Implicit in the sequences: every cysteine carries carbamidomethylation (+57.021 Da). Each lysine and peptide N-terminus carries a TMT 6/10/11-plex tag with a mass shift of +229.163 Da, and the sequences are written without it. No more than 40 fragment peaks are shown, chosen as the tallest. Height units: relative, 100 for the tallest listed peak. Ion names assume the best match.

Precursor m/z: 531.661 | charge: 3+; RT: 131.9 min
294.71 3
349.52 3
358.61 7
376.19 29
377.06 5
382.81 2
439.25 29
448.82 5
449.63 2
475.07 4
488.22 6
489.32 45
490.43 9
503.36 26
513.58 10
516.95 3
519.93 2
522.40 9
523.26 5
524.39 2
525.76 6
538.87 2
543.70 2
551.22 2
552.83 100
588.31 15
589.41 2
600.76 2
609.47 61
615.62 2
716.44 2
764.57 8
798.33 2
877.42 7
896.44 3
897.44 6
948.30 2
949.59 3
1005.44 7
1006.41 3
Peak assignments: [(376.19, "y1+ +K"), (489.32, "y2+ +I"), (588.31, "y3+ +V"), (294.71, "y3++"), (716.44, "y4+ +Q"), (358.61, "y4++"), (522.40, "b2+ +YE"), (877.42, "b5+ +ELL"), (439.25, "b5++"), (1005.44, "b6+ +Q"), (503.36, "b6++"), (552.83, "b7++ +V"), (609.47, "b8++ +I"), (377.06, "y1+ isotope"), (490.43, "y2+ isotope"), (589.41, "y3+ isotope"), (1006.41, "b6+ isotope")]
Peptide matches:
  YEELLQVIK - 80%
  YEELIQVLK - 15%
These differ only by I and L, which have the same mass.
Observed mass: 1591.961 Da

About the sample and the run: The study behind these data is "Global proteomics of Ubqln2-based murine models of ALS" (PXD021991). Species listed for the study: Homo sapiens and Mus musculus. Recorded for this sample: material: hippocampus; tmt channels: Ubqln2 knockout and wild type littermates mixed; method: TMT10-plex SPS-MS3, Orbitrap Fusion; fraction: 2. Digested with trypsin. Fragmentation | CID. Expect fragment mass errors of up to 0.5 m/z.